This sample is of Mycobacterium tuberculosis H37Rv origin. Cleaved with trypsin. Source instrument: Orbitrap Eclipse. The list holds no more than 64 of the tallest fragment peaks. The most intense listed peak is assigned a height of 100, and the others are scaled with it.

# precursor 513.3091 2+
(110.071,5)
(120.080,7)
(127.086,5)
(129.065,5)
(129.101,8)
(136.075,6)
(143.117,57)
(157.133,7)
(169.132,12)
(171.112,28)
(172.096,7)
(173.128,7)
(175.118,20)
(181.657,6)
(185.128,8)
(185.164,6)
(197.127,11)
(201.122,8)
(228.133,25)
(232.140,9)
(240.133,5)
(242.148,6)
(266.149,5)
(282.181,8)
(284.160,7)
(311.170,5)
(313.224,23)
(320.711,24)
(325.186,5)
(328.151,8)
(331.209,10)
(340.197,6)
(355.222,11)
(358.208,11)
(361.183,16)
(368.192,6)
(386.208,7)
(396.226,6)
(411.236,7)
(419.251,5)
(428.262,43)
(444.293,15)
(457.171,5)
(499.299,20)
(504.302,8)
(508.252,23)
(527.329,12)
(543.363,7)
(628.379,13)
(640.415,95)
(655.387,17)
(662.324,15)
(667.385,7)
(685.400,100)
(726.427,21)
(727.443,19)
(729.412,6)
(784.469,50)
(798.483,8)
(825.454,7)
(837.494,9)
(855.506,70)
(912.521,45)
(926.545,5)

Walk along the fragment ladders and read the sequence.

Given a precursor m/z of 513.3091 and a charge of 2+, the neutral mass equals 1024.604 Da.

From the C-terminus, the y series, with water plus one proton (19.018) as its origin:
y1 175.118: +156.100 = R
y2 232.140: +57.022 = G
y3 331.209: +99.069 = V
y4 444.293: +113.084 = L/I
y5 543.363: +99.070 = V
y6 640.415: +97.052 = P
y7 727.443: +87.028 = S
y8 784.469: +57.026 = G
y9 855.506: +71.037 = A
MH+ exceeds the last y ion by 170.10, corresponding to a gap, perhaps A + V, or G + L/I

The b ions, taken from the N-terminus, build up from a proton (1.007):
b2 171.112: +170.105 = a gap, perhaps A + V, or G + L/I
b3 242.148: +71.036 = A
b5 386.208: +144.060 = a gap, perhaps G + S

Together the steps give [170.105]AGSPVLVGR, with each open stretch written as its mass. Read L as L or I.

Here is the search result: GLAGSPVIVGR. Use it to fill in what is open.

170.105: GL, 170.106 by calculation
Its calculated mass is 1024.603 Da, and the precursor gives 1024.604.

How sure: 99%
Fragment ions: {"int. AG": 129.065, "a2": 143.117, "int. LA-CO": 157.133, "int. PV-CO": 169.132, "b2": 171.112, "y1": 175.118, "int. LA": 185.128, "int. PV": 197.127, "y2": 232.140, "b3": 242.148, "int. SPV-H2O": 266.149, "int. SPV": 284.160, "y6²⁺": 320.711, "y3": 331.209, "y7-H2O²⁺": 355.222, "a5": 358.208, "b5-H2O": 368.192, "b5": 386.208, "y9-H2O²⁺": 419.251, "y9²⁺": 428.262, "y4": 444.293, "p-H2O²⁺": 504.302, "y5": 543.363, "y6": 640.415, "y7": 727.443, "y8": 784.469, "y9-H2O": 837.494, "y9": 855.506}